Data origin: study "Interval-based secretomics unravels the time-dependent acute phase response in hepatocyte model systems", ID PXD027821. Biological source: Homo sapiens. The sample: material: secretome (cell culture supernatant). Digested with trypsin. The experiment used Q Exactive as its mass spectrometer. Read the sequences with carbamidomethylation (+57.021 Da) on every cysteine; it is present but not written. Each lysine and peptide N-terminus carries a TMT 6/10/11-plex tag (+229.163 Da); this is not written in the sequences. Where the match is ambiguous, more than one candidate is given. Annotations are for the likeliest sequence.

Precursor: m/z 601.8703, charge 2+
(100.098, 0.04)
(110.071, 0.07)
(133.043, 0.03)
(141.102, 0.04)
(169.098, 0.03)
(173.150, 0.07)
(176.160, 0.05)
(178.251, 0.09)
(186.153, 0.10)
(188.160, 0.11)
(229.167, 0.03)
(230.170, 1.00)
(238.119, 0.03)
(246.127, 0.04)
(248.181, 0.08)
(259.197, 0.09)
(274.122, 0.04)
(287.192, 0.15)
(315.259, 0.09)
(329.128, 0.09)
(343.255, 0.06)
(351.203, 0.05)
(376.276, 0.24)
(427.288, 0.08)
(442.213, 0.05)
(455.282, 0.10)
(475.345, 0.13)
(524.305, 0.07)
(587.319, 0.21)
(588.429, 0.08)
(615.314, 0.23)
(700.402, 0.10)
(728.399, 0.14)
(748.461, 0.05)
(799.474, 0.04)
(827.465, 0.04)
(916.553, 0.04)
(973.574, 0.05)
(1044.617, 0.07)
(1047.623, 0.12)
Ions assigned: 133.043 is immonium C(cam), 230.170 is whole tag, 259.197 is a1, 287.192 is b1, 329.128 is internal PAC, 376.276 is y1, 427.288 is a3, 442.213 is internal PACL, 455.282 is b3, 475.345 is y2, 587.319 is a4, 588.429 is y3, 615.314 is b4, 700.402 is a5, 728.399 is b5, 748.461 is y4, 799.474 is a6, 827.465 is b6, 916.553 is y6
Potential peptides:
  GPACLVK | very high, 99%
Modifications: only the fixed ones | Molecular formula: C48[13C]8H97N11[15N]2O13S | Theoretical neutral mass: 1201.7259 Da | Precursor mass error: +0.2 ppm | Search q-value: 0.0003 | Protein match: Mini-chromosome maintenance complex-binding protein (MCMBP, Q9BTE3) | Location: 236-242 | Measured neutral mass: 1201.726 Da